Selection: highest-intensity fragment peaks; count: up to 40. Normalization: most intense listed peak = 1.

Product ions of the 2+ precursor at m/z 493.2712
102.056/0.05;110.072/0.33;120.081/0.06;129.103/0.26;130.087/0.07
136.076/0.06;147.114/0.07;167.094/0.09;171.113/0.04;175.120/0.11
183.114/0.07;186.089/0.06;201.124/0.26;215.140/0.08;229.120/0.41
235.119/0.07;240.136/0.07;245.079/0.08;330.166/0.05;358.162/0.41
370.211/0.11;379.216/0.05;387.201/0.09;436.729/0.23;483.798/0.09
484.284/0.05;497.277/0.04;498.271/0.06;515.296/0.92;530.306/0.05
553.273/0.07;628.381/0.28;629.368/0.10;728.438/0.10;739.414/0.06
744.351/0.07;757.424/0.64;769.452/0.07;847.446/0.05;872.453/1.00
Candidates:
1. IDEIPRDK - 99%
Chemical formula: C42H72N12O15 | Mass error: +3.9 ppm | Explained intensity: 73% | Cleavages seen: 5 of 7 | From protein: NADPH-dependent 2,4-dienoyl-CoA reductase, sulfur reductase (SAMN02745219_01747, A0A1M6GIJ0) | Measured neutral mass: 984.528 Da | Residues the ladder does not order: P5-D7
Matched peaks: 147.11 [y1] | 515.30 [y4] | 628.38 [y5] | 757.42 [y6] | 379.22 [y6++] | 872.45 [y7] | 436.73 [y7++] | 229.12 [b2] | 358.16 [b3] | 129.10 [y1-H2O] | 130.09 [y1-NH3] | 498.27 [y4-NH3] | 739.41 [y6-H2O] | 370.21 [y6-H2O++] | 201.12 [a2] | 330.17 [a3] | 245.08 [internal-DE] | 102.06 [immonium E]

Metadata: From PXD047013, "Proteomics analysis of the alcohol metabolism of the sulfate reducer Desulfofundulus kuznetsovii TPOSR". Sample organism: Desulfofundulus sp. TPOSR. Sample details: strain: TPOSR (DSM 110707); genome: GCF_011393055.1; material: cells; treatment: lactate (20 mM) as electron donor; time: mid-exponential phase. The proteins underwent trypsin digestion. MS/MS on Orbitrap Exploris 480, fragmentation by HCD.